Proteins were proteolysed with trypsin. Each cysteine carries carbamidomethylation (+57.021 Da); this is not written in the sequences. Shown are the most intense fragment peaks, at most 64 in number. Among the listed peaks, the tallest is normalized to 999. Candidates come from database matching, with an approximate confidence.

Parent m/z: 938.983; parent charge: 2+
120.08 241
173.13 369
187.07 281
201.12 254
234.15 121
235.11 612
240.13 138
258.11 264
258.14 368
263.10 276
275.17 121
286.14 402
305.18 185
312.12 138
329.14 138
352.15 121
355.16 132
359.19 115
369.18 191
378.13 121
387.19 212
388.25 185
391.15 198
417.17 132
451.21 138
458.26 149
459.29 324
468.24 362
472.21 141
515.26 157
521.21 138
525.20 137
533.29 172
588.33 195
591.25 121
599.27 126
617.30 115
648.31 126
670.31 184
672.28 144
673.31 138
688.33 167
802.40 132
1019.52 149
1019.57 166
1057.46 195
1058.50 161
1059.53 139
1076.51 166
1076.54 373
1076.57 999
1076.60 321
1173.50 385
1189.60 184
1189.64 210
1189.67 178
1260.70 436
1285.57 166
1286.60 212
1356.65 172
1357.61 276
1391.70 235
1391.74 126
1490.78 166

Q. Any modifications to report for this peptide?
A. None to report.

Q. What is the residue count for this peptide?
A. Number of residues: 18.

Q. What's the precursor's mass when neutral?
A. It comes to 1875.951 Da, via (m/z − 1.00728) × 2.

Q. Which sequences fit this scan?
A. SIGEVMAIGGNFLEALQK
Certainty: high

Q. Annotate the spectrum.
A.
1076.57	y10+
1260.70	y12+
173.13	a2+
258.14	b3+
468.24	b5-H2O+
459.29	y4+
201.12	b2+
120.08	F immonium
387.19	b4+
1189.64	y11+
588.33	y5+
369.18	b4-H2O+
388.25	y3+
688.33	b7+
1019.57	y9+
1490.78	y14+
1059.53	y10-NH3+
240.13	b3-H2O+
1391.74	y13+
275.17	y2+
359.19	a4+
617.30	b6+

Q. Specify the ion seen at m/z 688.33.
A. m/z 688.33 is labelled b7+, which refers to the first 7 residues (SIGEVMA), charge 1+.

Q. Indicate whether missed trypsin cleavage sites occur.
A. No.

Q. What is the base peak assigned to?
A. The peak at m/z 1076.57 comes from y10+, that is, the last 10 residues (GGNFLEALQK), charge 1+.